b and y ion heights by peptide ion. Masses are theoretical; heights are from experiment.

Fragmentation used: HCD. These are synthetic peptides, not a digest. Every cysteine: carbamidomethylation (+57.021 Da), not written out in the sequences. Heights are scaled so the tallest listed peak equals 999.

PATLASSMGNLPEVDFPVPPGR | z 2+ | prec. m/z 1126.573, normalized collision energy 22
(175.119,42) [y1];(426.246,999) [y4];(454.266,101) [b5];(541.298,54) [b6]
(622.367,187) [y6];(628.330,58) [b7];(759.371,46) [b8];(769.436,200) [y7]
(884.462,112) [y8];(930.435,101) [b10];(983.531,70) [y9];(1042.528,46) [y20^2]
(1043.519,475) [b11];(1209.626,674) [y11];(1322.710,89) [y12];(1368.683,95) [b14]
(1436.753,62) [y13];(1483.710,89) [b15];(1493.775,167) [y14];(1624.815,60) [y15]
(1630.778,72) [b16];(1711.847,61) [y16];(1798.879,95) [y17];(1826.899,230) [b18]

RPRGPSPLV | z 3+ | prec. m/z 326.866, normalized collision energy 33
(118.086,286) [y1];(205.635,34) [b3^2];(234.146,175) [b4^2];(254.161,53) [b2]
(282.672,111) [b5^2];(326.188,999) [b6^2];(374.714,116) [b7^2];(431.256,40) [b8^2]
(467.284,43) [b4];(564.336,47) [b5];(748.421,33) [b7]

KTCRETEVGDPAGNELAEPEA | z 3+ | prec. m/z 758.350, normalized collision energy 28
(219.098,55) [y2];(316.150,999) [y3];(445.193,35) [y4];(588.769,63) [b10^2]
(672.814,43) [b12^2];(701.325,33) [b13^2];(822.868,266) [b15^2];(879.410,161) [b16^2]
(905.415,44) [b7];(914.928,191) [b17^2];(979.450,547) [b18^2];(1004.483,46) [b8]
(1176.531,132) [b10]

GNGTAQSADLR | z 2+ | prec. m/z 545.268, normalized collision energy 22
(172.072,256) [b2];(175.119,142) [y1];(229.093,137) [b3];(288.203,510) [y2]
(330.141,284) [b4];(401.178,118) [b5];(403.230,260) [y3];(459.736,442) [y9^2]
(474.267,311) [y4];(529.237,115) [b6];(561.299,999) [y5];(689.358,911) [y6]
(760.395,953) [y7];(802.333,195) [b9];(861.442,187) [y8];(915.417,53) [b10]
(918.464,316) [y9]

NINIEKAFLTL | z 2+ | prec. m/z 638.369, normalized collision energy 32
(132.102,215) [y1];(228.134,999) [b2];(233.150,829) [y2];(342.177,478) [b3]
(346.234,31) [y3];(392.222,16) [b7^2];(455.261,173) [b4];(465.756,11) [b8^2]
(493.302,17) [y4];(581.348,8) [y10^2];(584.304,85) [b5];(692.434,171) [y6]
(712.399,52) [b6];(783.436,212) [b7];(821.477,317) [y7];(930.504,257) [b8]
(934.561,153) [y8];(1043.588,138) [b9];(1048.604,474) [y9]

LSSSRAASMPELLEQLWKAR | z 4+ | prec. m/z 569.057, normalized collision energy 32
(175.119,150) [y1];(201.123,309) [b2];(374.251,195) [y3];(461.598,634) [y11^3]
(522.303,276) [y8^2];(560.330,351) [y4];(578.846,264) [y9^2];(673.414,155) [y5]
(691.702,739) [y18^3];(691.893,999) [y11^2];(720.713,549) [y19^3];(760.395,496) [b8]
(801.473,315) [y6];(891.435,296) [b9];(930.516,389) [y7];(1043.600,300) [y8]

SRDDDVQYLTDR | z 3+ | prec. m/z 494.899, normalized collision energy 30
(175.119,204) [y1];(252.642,16) [y4^2];(290.146,37) [y2];(295.114,32) [b5^2]
(334.174,8) [y5^2];(344.648,49) [b6^2];(391.194,381) [y3];(408.678,15) [b7^2]
(474.194,32) [b4];(490.209,10) [b8^2];(504.278,400) [y4];(589.221,999) [b5]
(667.341,729) [y5];(688.290,430) [b6];(795.400,117) [y6];(816.348,275) [b7]
(979.412,48) [b8]

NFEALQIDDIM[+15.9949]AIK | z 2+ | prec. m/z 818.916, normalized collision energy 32
(147.113,140) [y1];(260.197,73) [y2];(262.119,999) [b2];(331.234,134) [y3]
(391.161,968) [b3];(462.198,559) [b4];(478.269,237) [y4];(575.282,145) [b5]
(588.321,11) [y10^2];(591.353,194) [y5];(688.361,18) [y12^2];(703.341,51) [b6]
(706.380,147) [y6];(816.425,24) [b7];(821.407,367) [y7];(934.491,470) [y8]
(1062.550,339) [y9];(1175.634,251) [y10];(1246.671,204) [y11];(1375.714,105) [y12]

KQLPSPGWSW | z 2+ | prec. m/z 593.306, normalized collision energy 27
(205.097,755) [y1];(257.161,63) [b2];(292.129,999) [y2];(354.706,9) [b7^2]
(370.245,482) [b3];(447.745,25) [b8^2];(467.298,47) [b4];(478.208,41) [y3]
(491.261,60) [b9^2];(554.330,345) [b5];(632.283,578) [y5];(651.382,21) [b6]
(708.404,228) [b7];(719.315,92) [y6];(816.367,383) [y7];(894.483,772) [b8]
(929.452,107) [y8];(981.515,605) [b9]

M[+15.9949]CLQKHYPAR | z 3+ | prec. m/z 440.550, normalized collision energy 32
(172.108,44) [y3^2];(175.119,237) [y1];(246.156,39) [y2];(253.640,29) [y4^2]
(308.073,91) [b2];(322.169,229) [y5^2];(339.159,9) [b5^2];(343.209,999) [y3]
(386.217,54) [y6^2];(407.689,28) [b6^2];(421.157,63) [b3];(450.246,34) [y7^2]
(506.272,605) [y4];(506.788,194) [y8^2];(586.803,158) [y9^2];(643.331,294) [y5]
(677.311,30) [b5];(771.426,84) [y6];(814.370,7) [b6];(899.485,23) [y7]